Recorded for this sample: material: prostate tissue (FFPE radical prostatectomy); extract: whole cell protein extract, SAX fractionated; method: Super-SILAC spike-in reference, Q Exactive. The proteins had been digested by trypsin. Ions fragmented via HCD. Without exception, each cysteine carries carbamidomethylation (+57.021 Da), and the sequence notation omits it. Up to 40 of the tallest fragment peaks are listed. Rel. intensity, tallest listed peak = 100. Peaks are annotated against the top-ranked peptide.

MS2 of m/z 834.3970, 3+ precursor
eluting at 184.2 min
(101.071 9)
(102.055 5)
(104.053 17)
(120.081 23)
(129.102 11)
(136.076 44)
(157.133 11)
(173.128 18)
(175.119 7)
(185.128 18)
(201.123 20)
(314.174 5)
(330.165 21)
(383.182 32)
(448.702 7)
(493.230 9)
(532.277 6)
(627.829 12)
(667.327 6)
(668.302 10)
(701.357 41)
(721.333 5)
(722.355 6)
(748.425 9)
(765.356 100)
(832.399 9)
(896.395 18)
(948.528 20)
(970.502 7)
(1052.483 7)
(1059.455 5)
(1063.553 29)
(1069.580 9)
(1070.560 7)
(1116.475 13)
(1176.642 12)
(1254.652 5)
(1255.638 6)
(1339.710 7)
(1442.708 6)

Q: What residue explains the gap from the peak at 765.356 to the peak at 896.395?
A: The residue mass of methionine (M) is 131.040, which matches the gap of 131.039.

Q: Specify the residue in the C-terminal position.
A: The residue is arginine (R).

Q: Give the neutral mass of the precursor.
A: 2500.169 Da, calculated as (m/z − 1.00728) × 3.

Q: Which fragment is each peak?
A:
- 175.12: y1+
- 668.30: y6+
- 765.36: y7+
- 383.18: y7++
- 896.40: y8+
- 448.70: y8++
- 1059.46: y9+
- 1116.48: y10+
- 185.13: b2+
- 314.17: b3+
- 532.28: b5+
- 970.50: b8+
- 1069.58: b9+
- 1254.65: b11+
- 627.83: b11++
- 1442.71: b13+
- 701.36: y7-CH4SO+
- 832.40: y8-CH4SO+
- 1052.48: y10-CH4SO+
- 157.13: a2+
- 101.07: imm. Q
- 102.06: imm. E
- 104.05: imm. M
- 120.08: imm. F
- 136.08: imm. Y

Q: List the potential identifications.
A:
1. LAEAFKYFVQGMGYMPSASM(ox)TR: 0.99

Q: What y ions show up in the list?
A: y1, y6, y7, y8, y9 and y10.

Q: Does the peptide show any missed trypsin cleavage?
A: Missed after K6; count 1.

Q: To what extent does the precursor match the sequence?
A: That is an error of +4.1 ppm, since the calculated m/z is 834.3936.

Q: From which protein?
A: Protein NDRG1 (NDRG1, Q92597), residues 301 to 322.